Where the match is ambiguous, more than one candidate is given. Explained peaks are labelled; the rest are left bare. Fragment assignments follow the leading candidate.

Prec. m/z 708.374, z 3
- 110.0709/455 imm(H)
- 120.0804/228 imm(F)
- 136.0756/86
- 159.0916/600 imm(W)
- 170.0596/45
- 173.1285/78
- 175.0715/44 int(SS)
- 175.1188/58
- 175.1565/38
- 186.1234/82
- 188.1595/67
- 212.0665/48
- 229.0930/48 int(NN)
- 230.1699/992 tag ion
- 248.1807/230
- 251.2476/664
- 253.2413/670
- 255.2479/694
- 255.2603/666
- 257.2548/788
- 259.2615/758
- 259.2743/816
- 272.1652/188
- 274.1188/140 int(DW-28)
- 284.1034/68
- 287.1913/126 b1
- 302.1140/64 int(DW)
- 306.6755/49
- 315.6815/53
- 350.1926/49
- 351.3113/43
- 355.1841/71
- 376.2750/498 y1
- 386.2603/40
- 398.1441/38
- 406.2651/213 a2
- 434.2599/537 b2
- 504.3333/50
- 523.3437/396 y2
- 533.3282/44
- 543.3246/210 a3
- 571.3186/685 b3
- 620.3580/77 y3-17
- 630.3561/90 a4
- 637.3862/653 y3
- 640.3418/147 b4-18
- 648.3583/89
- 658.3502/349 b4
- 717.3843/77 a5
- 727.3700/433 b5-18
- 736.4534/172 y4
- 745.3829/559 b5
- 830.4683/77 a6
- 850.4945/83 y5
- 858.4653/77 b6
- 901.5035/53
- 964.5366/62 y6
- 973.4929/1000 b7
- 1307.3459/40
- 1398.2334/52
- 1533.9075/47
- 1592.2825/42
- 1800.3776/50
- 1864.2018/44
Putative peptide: [+229.1629]-GFHSSIDWNNVNFK[+229.1629] 0.99
Formula: C92[13C]8H145N23[15N]2O26
Monoisotopic mass: 2122.1002 Da
Share of listed intensity explained: 57%
Bond coverage: 13 of 13
Protein match: Sulfite oxidase (MGAL_10B073929, A0A8B6CNQ4)
Location: 441-454
Organism: Mytilus galloprovincialis

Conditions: Species: Mytilus galloprovincialis. Conditions of this sample: material: oocytes; multiplexed conditions: seawater control, DMSO 1.5 M, ethylene glycol 1.5 M, each cryoprotectant with flash freezing or monitored slow freezing; fraction: 8. The digestion used trypsin. The data come from LTQ Orbitrap Elite.